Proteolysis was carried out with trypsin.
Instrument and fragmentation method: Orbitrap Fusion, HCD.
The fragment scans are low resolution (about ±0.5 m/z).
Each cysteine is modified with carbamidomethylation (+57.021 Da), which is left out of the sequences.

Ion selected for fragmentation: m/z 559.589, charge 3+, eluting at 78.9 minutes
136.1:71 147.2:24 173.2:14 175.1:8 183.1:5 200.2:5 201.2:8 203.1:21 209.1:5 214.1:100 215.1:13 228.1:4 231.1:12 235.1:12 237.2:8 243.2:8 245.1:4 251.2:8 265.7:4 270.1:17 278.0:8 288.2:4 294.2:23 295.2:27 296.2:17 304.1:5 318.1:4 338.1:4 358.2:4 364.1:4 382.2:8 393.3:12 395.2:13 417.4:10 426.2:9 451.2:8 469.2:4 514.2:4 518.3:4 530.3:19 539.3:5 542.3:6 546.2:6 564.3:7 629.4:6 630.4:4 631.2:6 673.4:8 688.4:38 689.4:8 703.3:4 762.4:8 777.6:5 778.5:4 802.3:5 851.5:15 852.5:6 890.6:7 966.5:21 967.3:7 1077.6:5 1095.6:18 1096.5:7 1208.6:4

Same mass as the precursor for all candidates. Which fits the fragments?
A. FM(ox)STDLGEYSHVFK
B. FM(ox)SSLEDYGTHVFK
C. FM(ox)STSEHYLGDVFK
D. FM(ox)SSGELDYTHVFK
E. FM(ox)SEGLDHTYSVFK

B

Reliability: 99%
Fragment matches: {"Y immonium": 136.1, "y6": 688.4, "b2": 295.2, "y1": 147.2, "y2": 294.2, "y8": 966.5, "y4": 530.3, "y9": 1095.6, "y7": 851.5, "y3": 393.3, "b4^2": 235.1, "y7-18^2": 417.4, "y7^2": 426.2, "b4-18": 451.2, "y6 13C": 689.4, "b3": 382.2, "y8 13C": 967.3, "y9 13C": 1096.5, "b5-18": 564.3, "y7 13C": 852.5, "y9-18^2": 539.3, "y10": 1208.6, "b4": 469.2, "y4^2": 265.7, "b3-18": 364.1}